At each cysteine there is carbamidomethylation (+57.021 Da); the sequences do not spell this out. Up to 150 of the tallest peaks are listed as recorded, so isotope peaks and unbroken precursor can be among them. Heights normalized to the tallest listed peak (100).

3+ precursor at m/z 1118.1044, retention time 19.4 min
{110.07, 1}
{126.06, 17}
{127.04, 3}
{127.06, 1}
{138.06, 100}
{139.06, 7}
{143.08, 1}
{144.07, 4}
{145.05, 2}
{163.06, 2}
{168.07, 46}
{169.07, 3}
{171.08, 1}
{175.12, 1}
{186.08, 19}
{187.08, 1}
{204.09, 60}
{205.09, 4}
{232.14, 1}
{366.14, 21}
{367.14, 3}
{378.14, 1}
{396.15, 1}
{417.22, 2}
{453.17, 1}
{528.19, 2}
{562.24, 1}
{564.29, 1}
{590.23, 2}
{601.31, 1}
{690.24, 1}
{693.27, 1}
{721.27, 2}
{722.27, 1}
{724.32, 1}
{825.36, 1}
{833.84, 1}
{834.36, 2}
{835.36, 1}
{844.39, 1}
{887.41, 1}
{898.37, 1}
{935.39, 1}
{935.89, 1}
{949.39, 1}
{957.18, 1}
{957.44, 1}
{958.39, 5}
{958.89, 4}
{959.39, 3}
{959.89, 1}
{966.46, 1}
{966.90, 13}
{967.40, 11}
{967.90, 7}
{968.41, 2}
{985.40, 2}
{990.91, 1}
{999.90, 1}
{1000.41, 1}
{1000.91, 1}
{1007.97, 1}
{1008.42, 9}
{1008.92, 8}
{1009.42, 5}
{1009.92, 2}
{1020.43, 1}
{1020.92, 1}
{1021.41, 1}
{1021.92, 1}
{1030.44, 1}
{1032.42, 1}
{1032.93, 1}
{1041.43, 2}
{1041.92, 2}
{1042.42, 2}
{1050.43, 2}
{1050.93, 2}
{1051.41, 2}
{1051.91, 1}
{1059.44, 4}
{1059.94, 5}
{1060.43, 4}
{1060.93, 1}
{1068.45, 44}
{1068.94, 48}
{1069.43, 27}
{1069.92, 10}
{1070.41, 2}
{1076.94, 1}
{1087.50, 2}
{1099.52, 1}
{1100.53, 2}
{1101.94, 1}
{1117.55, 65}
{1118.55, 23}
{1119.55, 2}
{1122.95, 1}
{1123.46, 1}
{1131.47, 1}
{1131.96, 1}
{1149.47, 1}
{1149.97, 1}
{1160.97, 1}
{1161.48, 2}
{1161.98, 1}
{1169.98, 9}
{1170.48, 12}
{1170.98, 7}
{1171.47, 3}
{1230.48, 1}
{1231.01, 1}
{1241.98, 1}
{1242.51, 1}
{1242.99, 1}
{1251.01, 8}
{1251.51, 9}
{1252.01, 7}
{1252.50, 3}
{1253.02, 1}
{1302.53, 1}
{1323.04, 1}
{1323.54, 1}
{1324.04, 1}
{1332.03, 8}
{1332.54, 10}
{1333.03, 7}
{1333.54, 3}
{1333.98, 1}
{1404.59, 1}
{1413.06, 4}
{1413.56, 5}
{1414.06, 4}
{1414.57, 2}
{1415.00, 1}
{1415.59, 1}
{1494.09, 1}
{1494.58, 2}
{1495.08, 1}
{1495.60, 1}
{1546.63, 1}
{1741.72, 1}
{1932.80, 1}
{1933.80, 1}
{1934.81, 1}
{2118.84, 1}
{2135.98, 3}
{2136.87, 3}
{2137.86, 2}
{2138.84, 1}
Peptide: HEEGHMLN[+1419.5022]CTCFGQGR, probable, 90%
Modifications: an N-glycan of composition HexNAc3Hex5 on N8
Formula: C131H206N30O66S3
Precursor error: +2.0 ppm
Intensity explained: 68%
Backbone bonds with an ion: 10 of 15
Taxon: Homo sapiens
Precursor neutral mass: 3351.291 Da
Stretches of unproven order: H1-E3, G4-H5, G13-Q14, G15-R16
Marked peaks: H immonium (110.07); ox HexNAc fragment (138.06); ox HexNAc fragment isotope (139.06); ox HexNAc fragment (144.07); ox HexNAc-2H2O (168.07); ox HexNAc-2H2O isotope (169.07); ox HexNAc-H2O (186.08); ox HexNAc-H2O isotope (187.08); ox HexNAc (204.09); ox HexNAc isotope (205.09); y2 (232.14); ox HexHexNAc (366.14); ox HexHexNAc isotope (367.14); b3-H2O (378.14); b3 (396.15); y4 (417.22); internal-EEGH (453.17); ox Hex2HexNAc (528.19); a5 (562.24); y5 (564.29); b5 (590.23); a6 (693.27); b6 (721.27); b6 isotope (722.27); y6 (724.32); y7 (825.36); b7 (834.36); b7 isotope (835.36); Y0^2+ (966.90); Y0^2+ isotope (967.40); Y0^2+ 2nd isotope (967.90); Y0^2+ 3rd isotope (968.41); y8 (985.40); Y1^2+ (1068.45); Y1^2+ isotope (1068.94); Y1^2+ 2nd isotope (1069.43); Y2^2+ (1169.98); Y2^2+ isotope (1170.48); Y2^2+ 2nd isotope (1170.98); Y3^2+ (1251.01); Y3^2+ isotope (1251.51); Y3^2+ 2nd isotope (1252.01); Y3^2+ 3rd isotope (1252.50); Y4^2+ (1332.03); Y4^2+ isotope (1332.54); Y4^2+ 2nd isotope (1333.03); Y4^2+ 3rd isotope (1333.54); Y5^2+ (1413.06); Y5^2+ isotope (1413.56); Y5^2+ 2nd isotope (1414.06); Y5^2+ 3rd isotope (1414.57)

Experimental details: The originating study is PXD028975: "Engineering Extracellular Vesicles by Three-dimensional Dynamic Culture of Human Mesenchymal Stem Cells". This sample is of Homo sapiens origin. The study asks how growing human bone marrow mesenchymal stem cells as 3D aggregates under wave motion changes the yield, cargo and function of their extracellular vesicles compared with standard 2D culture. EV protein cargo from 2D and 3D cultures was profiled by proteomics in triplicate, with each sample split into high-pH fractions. The sample: strain: primary bone marrow mesenchymal stem cells; material: extracellular vesicles from conditioned medium; treatment: 3D dynamic aggregate culture; medium: alpha-MEM with 10% EV-depleted fetal bovine serum; extract: PEG precipitation, S-trap digest, high pH reversed-phase fractionation. Proteolysis: trypsin. MS instrument: Q Exactive HF.